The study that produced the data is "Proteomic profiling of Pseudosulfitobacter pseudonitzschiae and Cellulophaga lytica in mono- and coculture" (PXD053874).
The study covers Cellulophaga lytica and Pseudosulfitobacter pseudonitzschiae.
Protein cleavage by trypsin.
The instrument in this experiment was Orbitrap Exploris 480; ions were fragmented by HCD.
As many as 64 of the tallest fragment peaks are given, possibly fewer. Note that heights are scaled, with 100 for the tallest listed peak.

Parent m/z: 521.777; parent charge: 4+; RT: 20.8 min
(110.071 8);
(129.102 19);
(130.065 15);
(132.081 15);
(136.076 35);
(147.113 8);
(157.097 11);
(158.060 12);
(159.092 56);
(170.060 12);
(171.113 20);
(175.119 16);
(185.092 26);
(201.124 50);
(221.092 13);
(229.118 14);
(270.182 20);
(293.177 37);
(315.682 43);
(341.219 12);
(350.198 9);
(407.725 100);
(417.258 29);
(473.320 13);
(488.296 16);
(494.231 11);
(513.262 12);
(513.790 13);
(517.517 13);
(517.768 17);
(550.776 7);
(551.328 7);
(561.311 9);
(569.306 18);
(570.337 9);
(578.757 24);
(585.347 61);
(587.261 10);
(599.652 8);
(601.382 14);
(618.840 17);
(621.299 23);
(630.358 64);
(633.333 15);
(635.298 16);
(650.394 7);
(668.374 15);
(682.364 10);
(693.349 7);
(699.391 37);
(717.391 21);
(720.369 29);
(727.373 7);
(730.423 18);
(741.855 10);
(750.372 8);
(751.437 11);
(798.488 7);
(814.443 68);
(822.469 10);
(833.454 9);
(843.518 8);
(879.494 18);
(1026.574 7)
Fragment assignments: y_1 +R 175.119; y_3 +NK 417.258; y_4 +A 488.296; y_5 +P 585.347; y_5^2+ 293.177; y_6 +N 699.391; y_6^2+ 350.198; y_9 +DLV 1026.574; y_9^2+ 513.790; y_10^2+ +I 570.337; y_14^3+ 561.311; y_15^3+ +D 599.652; y_16^3+ +T 633.333; b_11^2+ 693.349; b_12^2+ +N 750.372; y_6-NH3 682.364; b_9-NH3^2+ 578.757; b_10-NH3^2+ 635.298; b_12-NH3^2+ 741.855; p-NH3^4+ 517.517; int(ID-CO) 201.124; int(ID) 229.118; Imm-H 110.071; Imm-Y 136.076; Imm-W 159.092; p-NH3^4+ isotope 517.768
Putative peptide: WTDYKNHIDLVNPANKR 0.90
Mods: none; Elemental formula: C93H142N28O27; Calculated monoisotopic mass: 2083.0599 Da; Protein match: succinate dehydrogenase (Celly_1407, F0RHX0); Location: 17-33; Precursor neutral mass: 2083.079 Da